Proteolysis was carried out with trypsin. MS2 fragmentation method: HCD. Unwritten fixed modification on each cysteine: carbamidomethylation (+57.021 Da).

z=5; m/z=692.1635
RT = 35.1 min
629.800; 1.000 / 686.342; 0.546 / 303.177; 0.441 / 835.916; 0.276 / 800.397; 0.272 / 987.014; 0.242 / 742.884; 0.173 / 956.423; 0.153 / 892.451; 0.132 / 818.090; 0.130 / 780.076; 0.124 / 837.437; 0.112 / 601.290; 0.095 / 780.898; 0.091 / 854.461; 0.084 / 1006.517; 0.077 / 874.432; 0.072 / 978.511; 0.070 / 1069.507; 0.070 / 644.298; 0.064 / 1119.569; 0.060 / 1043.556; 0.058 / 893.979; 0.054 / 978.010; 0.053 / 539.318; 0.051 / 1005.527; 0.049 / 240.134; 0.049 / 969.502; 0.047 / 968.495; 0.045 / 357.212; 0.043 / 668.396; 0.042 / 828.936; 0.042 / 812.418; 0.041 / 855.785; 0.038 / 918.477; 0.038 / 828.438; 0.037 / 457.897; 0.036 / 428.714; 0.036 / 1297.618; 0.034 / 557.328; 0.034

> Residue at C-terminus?
Arginine (R).

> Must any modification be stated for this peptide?
Yes. On the peptide: oxidation on M6.

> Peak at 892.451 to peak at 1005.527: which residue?
The two peaks differ by 113.076; this matches leucine or isoleucine (L/I), residue mass 113.084.

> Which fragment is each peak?
303.177 = y2; 644.298 = y5; 601.290 = y9++; 629.800 = y10++; 686.342 = y11++; 457.897 = y11+++; 742.884 = y12++; 800.397 = y13++; 835.916 = y14++; 1006.517 = y17++; 780.076 = y20+++; 818.090 = y21+++; 855.785 = y22+++; 918.477 = y24+++; 357.212 = b3; 557.328 = b5; 892.451 = b8; 1005.527 = b9; 1119.569 = b10; 780.898 = b14++; 837.437 = b15++; 893.979 = b16++; 987.014 = b18++; 1043.556 = b19++; 240.134 = b2-H2O; 539.318 = b5-H2O; 874.432 = b8-H2O; 828.438 = b15-H2O++; 978.010 = b18-H2O++; 978.511 = b18-NH3++; 668.396 = PTKDLL internal; 828.936 = b15-H2O++ M+1

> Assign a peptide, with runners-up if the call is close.
#1 EKVTVM(+15.99)STINPTKDLLADLIGCQRLPEDQR [99%]

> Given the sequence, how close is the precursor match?
Taking 692.1623 as the calculated m/z, the error equals +1.7 ppm.

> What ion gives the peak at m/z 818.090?
Identity of m/z 818.090: y21+++ - the last 21 residues (NPTKDLLADLIGCQRLPEDQR), charge 3+.

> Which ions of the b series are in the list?
b3, b5, b8, b9, b10, b14, b15, b16, b18 and b19.

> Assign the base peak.
m/z 629.800 is labelled y10++, which refers to the last 10 residues (GCQRLPEDQR), charge 2+.